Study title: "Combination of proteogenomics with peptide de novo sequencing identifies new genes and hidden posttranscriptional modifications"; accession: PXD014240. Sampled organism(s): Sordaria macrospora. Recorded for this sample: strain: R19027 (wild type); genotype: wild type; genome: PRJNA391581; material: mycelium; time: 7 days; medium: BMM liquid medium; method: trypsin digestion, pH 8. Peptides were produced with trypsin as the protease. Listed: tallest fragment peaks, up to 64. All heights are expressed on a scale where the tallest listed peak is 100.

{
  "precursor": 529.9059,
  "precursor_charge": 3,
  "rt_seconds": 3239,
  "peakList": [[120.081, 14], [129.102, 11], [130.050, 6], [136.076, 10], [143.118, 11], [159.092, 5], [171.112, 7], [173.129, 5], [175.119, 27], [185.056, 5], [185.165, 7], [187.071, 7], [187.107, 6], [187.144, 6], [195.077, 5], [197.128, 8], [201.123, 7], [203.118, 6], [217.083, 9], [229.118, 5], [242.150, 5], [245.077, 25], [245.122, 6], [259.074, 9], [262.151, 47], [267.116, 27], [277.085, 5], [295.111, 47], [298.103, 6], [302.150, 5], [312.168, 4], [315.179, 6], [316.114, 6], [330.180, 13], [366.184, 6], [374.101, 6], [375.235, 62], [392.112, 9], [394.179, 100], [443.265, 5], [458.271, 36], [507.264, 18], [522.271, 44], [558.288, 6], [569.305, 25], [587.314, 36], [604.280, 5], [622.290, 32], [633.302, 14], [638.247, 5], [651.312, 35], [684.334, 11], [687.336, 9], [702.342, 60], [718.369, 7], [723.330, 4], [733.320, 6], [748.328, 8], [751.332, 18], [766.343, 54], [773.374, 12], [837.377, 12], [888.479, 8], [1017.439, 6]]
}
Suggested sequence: M(ox)FVLDEADEM(ox)LSR (99%)
PTMs: oxidation on M1 and oxidation on M10
Explained intensity: 83%
Cleavages seen: 11 of 12
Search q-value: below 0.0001
Precursor neutral mass: 1586.696 Da
Order taken from the database: M1-F2
Peak identities:
F immonium 120.081
LS-CO internal 173.129
y1+ 175.119
AD internal 187.071
LS internal 201.123
DE-CO internal 217.083
LD internal 229.118
DE internal 245.077
y2-NH3+ 245.122
EM(ox)-H2O internal 259.074
y2+ 262.151
a2+ 267.116
EM(ox) internal 277.085
b2+ 295.111
DEA-H2O internal 298.103
DEA internal 316.114
b3-CH4SO+ 330.180
a3+ 366.184
DEM(ox)-H2O internal 374.101
y3+ 375.235
DEM(ox) internal 392.112
b3+ 394.179
b4-CH4SO+ 443.265
y4-CH4SO+ 458.271
b4+ 507.264
y4+ 522.271
b5-CH4SO+ 558.288
y5-CH4SO+ 587.314
b5-H2O+ 604.280
b5+ 622.290
y5-H2O+ 633.302
y5+ 651.312
b6-CH4SO+ 687.336
y6-CH4SO+ 702.342
b6-H2O+ 733.320
y6-H2O+ 748.328
b6+ 751.332
y6+ 766.343
y7-CH4SO+ 773.374
y7+ 837.377